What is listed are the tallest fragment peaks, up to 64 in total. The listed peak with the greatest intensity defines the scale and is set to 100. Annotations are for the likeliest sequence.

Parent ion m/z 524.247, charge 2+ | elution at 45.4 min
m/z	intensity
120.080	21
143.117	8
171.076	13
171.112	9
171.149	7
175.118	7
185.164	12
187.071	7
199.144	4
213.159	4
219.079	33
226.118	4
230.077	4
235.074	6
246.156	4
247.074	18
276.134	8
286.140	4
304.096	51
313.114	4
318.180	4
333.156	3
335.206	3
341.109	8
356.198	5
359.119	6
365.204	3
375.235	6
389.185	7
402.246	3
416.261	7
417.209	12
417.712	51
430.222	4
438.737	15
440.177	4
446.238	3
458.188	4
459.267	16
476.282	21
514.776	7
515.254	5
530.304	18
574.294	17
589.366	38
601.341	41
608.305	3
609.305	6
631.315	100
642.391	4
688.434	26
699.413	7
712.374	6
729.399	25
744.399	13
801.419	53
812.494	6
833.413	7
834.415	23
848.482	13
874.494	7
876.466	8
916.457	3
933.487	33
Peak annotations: y7 = 631.315, y9 = 801.419, b3 = 304.096, a2 = 219.079, b2 = 247.074, y6 = 574.294, y5 = 459.267, y8 = 744.399, y1 = 175.118, internal GN(+0.98)G = 230.077, internal LGN(+0.98) = 286.140, y4 = 402.246
Ranking:
* DMGLGN(+0.98)GGLGR [99%]
PTMs: deamidation on N6 | Elemental formula: C41H70N14O16S | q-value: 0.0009 | Order not fixed by the main ion series: D1-M2, G8-G10

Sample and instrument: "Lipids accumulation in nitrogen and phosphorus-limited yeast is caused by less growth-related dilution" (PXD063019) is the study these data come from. The study's record names Yarrowia lipolytica and Rhodotorula toruloides. The sample: strain: IFO0880; material: cells; method: label-free data-dependent acquisition, Orbitrap Fusion Lumos. Digested with trypsin. Fragmentation by HCD.